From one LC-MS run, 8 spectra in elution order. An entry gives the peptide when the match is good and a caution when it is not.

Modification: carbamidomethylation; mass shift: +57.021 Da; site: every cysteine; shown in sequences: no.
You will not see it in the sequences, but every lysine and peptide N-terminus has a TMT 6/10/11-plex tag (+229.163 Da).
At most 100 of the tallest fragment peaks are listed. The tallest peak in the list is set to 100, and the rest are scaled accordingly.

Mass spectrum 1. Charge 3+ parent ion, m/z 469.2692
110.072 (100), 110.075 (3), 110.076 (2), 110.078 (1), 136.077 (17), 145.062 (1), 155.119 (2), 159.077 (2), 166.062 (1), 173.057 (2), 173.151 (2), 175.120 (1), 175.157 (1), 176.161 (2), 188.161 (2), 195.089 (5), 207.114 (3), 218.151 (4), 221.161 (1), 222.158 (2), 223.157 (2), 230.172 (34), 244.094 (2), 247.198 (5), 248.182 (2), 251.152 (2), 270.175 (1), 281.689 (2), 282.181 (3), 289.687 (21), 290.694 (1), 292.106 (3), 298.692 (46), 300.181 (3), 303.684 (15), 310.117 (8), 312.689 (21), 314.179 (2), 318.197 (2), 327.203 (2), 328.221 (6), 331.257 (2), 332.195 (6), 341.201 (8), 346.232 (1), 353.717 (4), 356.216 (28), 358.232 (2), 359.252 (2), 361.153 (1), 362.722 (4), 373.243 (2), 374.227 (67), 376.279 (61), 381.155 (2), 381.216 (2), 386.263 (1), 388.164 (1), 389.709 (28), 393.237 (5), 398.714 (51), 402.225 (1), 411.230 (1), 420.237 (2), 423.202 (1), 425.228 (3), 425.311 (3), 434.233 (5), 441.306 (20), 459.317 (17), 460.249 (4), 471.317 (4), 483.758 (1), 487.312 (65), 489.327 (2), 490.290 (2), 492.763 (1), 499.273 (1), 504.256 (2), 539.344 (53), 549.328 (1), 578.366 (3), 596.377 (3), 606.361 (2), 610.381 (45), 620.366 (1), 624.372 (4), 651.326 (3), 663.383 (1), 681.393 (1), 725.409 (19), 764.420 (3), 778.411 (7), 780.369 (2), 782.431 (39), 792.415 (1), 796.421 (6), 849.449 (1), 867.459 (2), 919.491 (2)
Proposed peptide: unidentified

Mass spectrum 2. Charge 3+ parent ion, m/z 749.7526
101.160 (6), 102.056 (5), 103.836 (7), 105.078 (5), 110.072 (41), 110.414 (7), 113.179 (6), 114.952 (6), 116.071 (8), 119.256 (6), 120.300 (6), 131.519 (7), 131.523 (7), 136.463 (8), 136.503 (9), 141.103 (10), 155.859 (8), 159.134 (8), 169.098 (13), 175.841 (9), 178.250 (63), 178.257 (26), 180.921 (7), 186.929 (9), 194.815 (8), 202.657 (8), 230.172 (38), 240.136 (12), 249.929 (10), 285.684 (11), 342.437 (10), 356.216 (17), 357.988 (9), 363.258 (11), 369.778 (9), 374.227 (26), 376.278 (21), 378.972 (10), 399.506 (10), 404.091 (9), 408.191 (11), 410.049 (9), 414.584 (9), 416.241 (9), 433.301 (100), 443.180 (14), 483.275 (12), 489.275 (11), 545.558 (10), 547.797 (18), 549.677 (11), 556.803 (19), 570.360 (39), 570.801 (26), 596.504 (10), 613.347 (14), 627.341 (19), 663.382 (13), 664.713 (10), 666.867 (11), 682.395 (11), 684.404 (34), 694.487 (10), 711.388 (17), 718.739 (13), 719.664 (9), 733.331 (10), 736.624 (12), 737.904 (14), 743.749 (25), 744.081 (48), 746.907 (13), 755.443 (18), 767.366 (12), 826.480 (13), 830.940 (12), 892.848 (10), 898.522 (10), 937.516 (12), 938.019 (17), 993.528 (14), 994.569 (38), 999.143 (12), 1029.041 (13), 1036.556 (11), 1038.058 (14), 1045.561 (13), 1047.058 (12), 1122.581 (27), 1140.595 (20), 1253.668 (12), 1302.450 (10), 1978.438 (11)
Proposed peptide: unassigned

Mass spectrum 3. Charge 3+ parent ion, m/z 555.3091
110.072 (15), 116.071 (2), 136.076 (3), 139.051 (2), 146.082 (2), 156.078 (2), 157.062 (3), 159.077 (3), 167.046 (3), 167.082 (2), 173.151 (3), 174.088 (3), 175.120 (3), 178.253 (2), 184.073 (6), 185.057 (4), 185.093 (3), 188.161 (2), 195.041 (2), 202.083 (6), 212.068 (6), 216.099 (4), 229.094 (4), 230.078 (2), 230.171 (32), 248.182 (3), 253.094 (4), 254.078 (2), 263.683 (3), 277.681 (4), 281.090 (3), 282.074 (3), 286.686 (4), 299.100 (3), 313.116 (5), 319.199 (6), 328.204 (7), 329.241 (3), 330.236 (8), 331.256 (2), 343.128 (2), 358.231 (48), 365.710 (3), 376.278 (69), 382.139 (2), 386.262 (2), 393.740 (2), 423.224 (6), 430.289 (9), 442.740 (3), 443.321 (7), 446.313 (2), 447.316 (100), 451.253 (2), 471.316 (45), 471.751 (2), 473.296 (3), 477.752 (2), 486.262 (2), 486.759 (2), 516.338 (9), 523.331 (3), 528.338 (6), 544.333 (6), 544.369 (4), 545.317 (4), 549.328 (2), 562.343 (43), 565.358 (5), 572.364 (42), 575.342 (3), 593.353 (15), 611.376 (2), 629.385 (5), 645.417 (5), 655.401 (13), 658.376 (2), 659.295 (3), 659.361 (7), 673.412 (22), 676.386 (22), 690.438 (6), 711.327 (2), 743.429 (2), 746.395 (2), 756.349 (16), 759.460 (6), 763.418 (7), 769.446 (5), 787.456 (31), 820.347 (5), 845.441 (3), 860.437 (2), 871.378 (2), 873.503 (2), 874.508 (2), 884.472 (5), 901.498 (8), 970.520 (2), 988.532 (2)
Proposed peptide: QLTTNNSNN[+0.9840]AK (confidence 0.99)
Fragment matches: {"174.088": "internal NS-CO", "184.073": "internal NS-H2O", "202.083": "internal NS", "216.099": "internal TN", "229.094": "internal NN", "230.078": "internal NN[+0.9840]", "230.171": "cleaved tag", "330.236": "a1", "358.231": "b1", "376.278": "y1", "430.289": "y2-NH3", "443.321": "a2", "447.316": "y2", "471.316": "b2", "544.333": "y3-H2O", "544.369": "a3", "545.317": "y3-NH3", "562.343": "y3", "572.364": "b3", "645.417": "a4", "655.401": "b4-H2O", "658.376": "y4-H2O", "659.361": "y4-NH3", "673.412": "b4", "676.386": "y4", "746.395": "y5-NH3", "759.460": "a5", "763.418": "y5", "769.446": "b5-H2O", "787.456": "b5", "860.437": "y6-NH3", "873.503": "a6", "884.472": "b6-NH3", "901.498": "b6", "970.520": "b7-H2O", "988.532": "b7"}

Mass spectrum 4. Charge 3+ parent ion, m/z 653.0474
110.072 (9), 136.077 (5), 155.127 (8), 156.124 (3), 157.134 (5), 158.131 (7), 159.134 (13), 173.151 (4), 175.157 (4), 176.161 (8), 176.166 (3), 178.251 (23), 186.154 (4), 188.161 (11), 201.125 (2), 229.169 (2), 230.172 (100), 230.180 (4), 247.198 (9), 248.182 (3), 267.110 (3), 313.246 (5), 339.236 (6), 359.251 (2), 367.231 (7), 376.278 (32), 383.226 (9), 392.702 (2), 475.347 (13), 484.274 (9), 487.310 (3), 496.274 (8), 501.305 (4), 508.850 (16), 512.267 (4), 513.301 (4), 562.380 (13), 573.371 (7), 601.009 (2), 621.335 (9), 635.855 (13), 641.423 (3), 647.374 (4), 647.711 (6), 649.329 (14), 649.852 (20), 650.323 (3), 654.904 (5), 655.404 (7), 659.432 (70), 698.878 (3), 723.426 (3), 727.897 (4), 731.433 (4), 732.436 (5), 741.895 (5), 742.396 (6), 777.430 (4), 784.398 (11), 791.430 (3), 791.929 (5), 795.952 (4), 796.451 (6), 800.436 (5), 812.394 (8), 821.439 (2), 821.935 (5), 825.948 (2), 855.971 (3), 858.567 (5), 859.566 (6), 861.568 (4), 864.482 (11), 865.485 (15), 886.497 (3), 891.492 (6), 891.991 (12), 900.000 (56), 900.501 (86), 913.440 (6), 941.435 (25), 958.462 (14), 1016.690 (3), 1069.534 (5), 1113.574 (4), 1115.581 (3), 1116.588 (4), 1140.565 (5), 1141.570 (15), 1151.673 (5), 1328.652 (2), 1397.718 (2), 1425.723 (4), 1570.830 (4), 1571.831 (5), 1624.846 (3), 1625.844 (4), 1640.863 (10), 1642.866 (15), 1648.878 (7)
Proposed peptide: HEH[+15.9949]YEKPSVK (confidence 0.70) / H[+15.9949]EHYEKPSVK (confidence 0.05) / something unlisted (confidence 0.25)
The peaks do not settle the modification site.
Fragment matches, taking the likeliest candidate: {"110.072": "Imm-H", "136.077": "Imm-Y", "230.172": "cleaved tag", "339.236": "a1", "359.251": "y1-NH3", "367.231": "b1", "376.278": "y1", "475.347": "y2", "496.274": "b2", "508.850": "y5++", "562.380": "y3", "573.371": "y6++", "621.335": "a3", "641.423": "y4-H2O", "647.374": "prec-NH3+++", "647.711": "prec-NH3+++ isotope", "649.329": "b3", "649.852": "b6++", "654.904": "y7++", "655.404": "y7++ isotope", "659.432": "y4", "731.433": "y8++", "741.895": "b8++", "742.396": "b8++ isotope", "784.398": "a4", "791.430": "b9++", "795.952": "y9++", "796.451": "y9++ isotope", "812.394": "b4", "913.440": "a5", "941.435": "b5", "1016.690": "y5"}

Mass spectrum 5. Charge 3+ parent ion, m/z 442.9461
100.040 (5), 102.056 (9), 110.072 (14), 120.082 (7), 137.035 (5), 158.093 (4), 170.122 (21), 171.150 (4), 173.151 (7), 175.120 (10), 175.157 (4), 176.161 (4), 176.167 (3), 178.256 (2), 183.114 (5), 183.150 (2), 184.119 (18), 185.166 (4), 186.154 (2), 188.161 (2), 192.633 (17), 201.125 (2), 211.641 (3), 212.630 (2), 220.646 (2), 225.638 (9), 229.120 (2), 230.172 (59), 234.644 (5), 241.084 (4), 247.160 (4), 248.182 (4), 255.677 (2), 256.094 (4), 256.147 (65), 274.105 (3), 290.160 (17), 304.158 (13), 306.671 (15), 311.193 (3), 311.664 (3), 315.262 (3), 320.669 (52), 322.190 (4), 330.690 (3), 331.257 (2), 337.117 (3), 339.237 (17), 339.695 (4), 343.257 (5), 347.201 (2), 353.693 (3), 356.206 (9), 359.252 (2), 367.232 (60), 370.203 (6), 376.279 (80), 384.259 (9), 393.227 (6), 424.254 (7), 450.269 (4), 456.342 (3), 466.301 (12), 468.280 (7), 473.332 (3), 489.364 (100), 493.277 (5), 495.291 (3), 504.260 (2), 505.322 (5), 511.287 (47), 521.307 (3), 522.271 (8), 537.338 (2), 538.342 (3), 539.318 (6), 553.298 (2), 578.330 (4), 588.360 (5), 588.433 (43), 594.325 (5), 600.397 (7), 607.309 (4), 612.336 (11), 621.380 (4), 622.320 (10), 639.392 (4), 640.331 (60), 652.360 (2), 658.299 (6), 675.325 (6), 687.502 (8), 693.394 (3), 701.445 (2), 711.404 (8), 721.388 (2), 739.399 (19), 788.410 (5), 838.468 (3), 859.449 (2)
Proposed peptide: not identified

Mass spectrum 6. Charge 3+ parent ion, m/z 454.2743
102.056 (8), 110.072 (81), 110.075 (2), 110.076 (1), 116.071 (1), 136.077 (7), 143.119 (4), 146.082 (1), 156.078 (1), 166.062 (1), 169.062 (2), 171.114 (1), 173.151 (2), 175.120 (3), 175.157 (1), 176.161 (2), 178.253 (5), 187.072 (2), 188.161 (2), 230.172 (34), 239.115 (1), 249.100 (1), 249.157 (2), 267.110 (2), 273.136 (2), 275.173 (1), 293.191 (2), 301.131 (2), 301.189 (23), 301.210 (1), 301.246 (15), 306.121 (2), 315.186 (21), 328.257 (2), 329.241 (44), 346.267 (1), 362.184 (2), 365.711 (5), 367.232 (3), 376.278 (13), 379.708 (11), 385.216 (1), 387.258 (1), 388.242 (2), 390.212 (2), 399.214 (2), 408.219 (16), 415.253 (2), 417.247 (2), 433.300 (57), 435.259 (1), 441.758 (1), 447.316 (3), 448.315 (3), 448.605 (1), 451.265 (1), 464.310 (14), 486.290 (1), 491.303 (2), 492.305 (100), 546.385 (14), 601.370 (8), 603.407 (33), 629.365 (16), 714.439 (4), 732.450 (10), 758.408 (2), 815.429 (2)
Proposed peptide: VYHEGLGK (confidence 0.99)
Fragment matches: {"102.056": "Imm-E", "110.072": "Imm-H", "136.077": "Imm-Y", "143.119": "internal GL-CO", "169.062": "internal EG-H2O", "171.114": "internal GL", "187.072": "internal EG", "230.172": "cleaved tag", "239.115": "internal HE-CO", "249.100": "internal HE-H2O", "267.110": "internal HE", "273.136": "internal YH-CO", "301.131": "internal YH", "301.246": "a1", "315.186": "b3++", "329.241": "b1", "376.278": "y1", "379.708": "b4++", "399.214": "b5-H2O++", "408.219": "b5++", "433.300": "y2", "435.259": "y6++", "464.310": "a2", "492.305": "b2", "546.385": "y3", "601.370": "a3", "603.407": "y4", "629.365": "b3", "714.439": "y5-H2O", "732.450": "y5", "758.408": "b4", "815.429": "b5"}

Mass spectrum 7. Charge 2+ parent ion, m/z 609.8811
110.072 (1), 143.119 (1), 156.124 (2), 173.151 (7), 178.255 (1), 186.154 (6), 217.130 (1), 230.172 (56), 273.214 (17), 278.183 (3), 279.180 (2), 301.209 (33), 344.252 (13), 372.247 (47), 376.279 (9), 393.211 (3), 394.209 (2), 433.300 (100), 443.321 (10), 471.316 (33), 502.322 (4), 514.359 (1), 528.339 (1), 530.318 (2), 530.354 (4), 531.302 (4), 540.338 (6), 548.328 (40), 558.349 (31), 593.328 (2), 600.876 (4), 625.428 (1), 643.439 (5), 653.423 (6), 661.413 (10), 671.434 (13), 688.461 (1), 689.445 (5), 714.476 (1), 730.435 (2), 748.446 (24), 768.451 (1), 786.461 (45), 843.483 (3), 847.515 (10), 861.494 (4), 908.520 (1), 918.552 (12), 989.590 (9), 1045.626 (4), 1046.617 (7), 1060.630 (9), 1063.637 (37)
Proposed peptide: AAVSLN[+0.9840]GK (confidence 0.99)
Fragment matches: {"230.172": "cleaved tag", "273.214": "a1", "301.209": "b1", "344.252": "a2", "372.247": "b2", "376.279": "y1", "433.300": "y2", "443.321": "a3", "471.316": "b3", "530.318": "y3-H2O", "530.354": "a4", "531.302": "y3-NH3", "540.338": "b4-H2O", "548.328": "y3", "558.349": "b4", "600.876": "prec-H2O++", "643.439": "a5", "653.423": "b5-H2O", "661.413": "y4", "671.434": "b5", "730.435": "y5-H2O", "748.446": "y5", "768.451": "b6-H2O", "786.461": "b6", "843.483": "b7", "847.515": "y6", "918.552": "y7"}

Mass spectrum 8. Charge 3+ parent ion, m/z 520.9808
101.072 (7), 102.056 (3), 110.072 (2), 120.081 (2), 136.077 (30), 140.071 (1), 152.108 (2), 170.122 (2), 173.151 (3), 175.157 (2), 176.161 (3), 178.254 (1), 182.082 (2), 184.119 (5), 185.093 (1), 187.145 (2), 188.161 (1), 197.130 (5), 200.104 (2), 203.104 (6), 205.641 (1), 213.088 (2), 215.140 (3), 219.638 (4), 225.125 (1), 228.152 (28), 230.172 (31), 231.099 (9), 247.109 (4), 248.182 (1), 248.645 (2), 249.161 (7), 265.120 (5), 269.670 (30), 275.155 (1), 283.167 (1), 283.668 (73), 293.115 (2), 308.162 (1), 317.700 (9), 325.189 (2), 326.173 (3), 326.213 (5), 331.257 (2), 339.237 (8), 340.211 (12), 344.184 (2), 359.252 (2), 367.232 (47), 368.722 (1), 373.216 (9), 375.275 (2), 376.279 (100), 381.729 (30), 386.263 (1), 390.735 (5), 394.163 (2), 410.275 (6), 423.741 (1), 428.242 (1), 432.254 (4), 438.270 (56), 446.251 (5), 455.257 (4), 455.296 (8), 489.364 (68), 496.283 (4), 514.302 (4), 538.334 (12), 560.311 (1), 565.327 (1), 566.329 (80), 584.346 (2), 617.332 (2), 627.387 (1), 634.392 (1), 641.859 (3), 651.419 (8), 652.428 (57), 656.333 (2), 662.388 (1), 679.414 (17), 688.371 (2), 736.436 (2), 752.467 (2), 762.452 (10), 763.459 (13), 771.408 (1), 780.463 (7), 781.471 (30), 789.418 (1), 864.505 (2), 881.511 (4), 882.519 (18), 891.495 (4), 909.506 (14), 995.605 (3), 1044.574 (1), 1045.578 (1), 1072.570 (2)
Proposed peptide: HAQLTEYIK (confidence 0.99)
Fragment matches: {"101.072": "Imm-Q", "102.056": "Imm-E", "110.072": "Imm-H", "136.077": "Imm-Y", "184.119": "b1++", "187.145": "internal LT-CO", "197.130": "internal LT-H2O", "200.104": "internal AQ", "203.104": "internal TE-CO", "213.088": "internal TE-H2O", "215.140": "internal LT", "219.638": "b2++", "230.172": "cleaved tag", "231.099": "internal TE", "265.120": "internal EY-CO", "275.155": "b3-NH3++", "283.668": "b3++", "293.115": "internal EY", "326.173": "internal LTE-H2O", "339.237": "a1", "340.211": "b4++", "344.184": "internal LTE", "359.252": "y1-NH3", "367.232": "b1", "376.279": "y1", "381.729": "b5-H2O++", "390.735": "b5++", "394.163": "internal TEY", "410.275": "a2", "438.270": "b2", "446.251": "b6-H2O++", "455.257": "b6++", "489.364": "y2", "538.334": "a3", "566.329": "b3", "651.419": "a4", "652.428": "y3", "662.388": "b4-NH3", "679.414": "b4", "752.467": "a5", "762.452": "b5-H2O", "763.459": "y4-H2O", "780.463": "b5", "781.471": "y4", "864.505": "y5-H2O", "881.511": "a6", "882.519": "y5", "891.495": "b6-H2O", "909.506": "b6", "995.605": "y6", "1044.574": "a7", "1045.578": "a7 isotope", "1072.570": "b7"}

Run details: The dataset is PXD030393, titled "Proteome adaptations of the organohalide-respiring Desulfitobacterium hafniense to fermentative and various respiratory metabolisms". In terms of species, the sample is from Desulfitobacterium hafniense DCB-2. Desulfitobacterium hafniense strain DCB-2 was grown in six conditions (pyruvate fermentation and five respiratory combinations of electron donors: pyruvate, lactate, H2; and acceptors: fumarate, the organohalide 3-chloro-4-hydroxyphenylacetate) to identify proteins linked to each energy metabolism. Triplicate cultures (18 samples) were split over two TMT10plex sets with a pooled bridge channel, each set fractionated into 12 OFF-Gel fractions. Sample conditions: strain: DCB-2; material: cells; extract: OFF-Gel peptide fraction; fraction: 09. Proteins were cut into peptides with trypsin. Acquisition: HCD on Orbitrap Fusion Lumos.